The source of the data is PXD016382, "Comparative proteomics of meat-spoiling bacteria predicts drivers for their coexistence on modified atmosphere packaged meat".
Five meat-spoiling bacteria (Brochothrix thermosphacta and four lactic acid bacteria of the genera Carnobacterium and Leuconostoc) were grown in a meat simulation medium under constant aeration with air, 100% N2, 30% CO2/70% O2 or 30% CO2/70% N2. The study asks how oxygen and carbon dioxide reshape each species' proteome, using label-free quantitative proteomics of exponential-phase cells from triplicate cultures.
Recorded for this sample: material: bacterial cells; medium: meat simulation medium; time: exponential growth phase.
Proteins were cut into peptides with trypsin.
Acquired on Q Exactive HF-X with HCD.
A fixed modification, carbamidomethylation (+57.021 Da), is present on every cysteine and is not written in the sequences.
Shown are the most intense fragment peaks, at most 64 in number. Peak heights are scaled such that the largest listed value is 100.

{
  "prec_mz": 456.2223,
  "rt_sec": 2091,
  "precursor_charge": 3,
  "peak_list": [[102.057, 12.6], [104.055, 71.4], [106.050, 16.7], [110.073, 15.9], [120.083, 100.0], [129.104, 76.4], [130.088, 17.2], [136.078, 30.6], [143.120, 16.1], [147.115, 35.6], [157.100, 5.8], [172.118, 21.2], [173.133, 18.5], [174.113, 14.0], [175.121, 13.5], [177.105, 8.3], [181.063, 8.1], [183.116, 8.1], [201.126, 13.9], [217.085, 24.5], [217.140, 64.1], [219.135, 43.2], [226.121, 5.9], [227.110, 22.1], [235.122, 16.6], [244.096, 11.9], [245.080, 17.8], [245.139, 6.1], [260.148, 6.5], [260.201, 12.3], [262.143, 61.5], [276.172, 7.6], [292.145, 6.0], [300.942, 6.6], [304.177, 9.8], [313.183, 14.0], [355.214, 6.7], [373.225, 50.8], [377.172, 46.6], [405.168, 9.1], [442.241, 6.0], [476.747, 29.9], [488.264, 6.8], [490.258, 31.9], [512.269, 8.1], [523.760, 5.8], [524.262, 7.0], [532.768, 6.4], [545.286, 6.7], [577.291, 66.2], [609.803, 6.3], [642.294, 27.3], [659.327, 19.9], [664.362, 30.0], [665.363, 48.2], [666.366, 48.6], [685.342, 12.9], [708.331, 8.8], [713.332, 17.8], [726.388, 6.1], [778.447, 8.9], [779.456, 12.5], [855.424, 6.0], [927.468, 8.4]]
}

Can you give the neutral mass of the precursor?
Mass (neutral) 1365.645 Da, computed as (m/z − 1.00728) × 3.

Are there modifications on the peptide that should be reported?
Nope.

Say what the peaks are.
[(147.115, "y1 +K"), (262.143, "y2 +D"), (377.172, "y3 +D"), (490.258, "y4 +I"), (577.291, "y5 +S"), (708.331, "y6 +M"), (260.148, "b2 +MK"), (545.286, "b5 +GVE"), (659.327, "b6 +N"), (129.104, "y1-H2O"), (130.088, "y1-NH3"), (642.294, "b6-NH3"), (102.057, "Imm-E"), (104.055, "Imm-M")]

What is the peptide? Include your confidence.
MKGVENMSIDDK (prob. 0.99)

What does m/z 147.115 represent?
m/z 147.115 is labelled y1, which refers to the last residue (K), charge 1+.

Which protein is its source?
Signal recognition particle protein (ffh, A0A1D2K7G6, Brochothrix thermosphacta), residues 360 to 371.

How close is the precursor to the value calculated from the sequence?
Expected m/z 456.2162; deviation +13.3 ppm.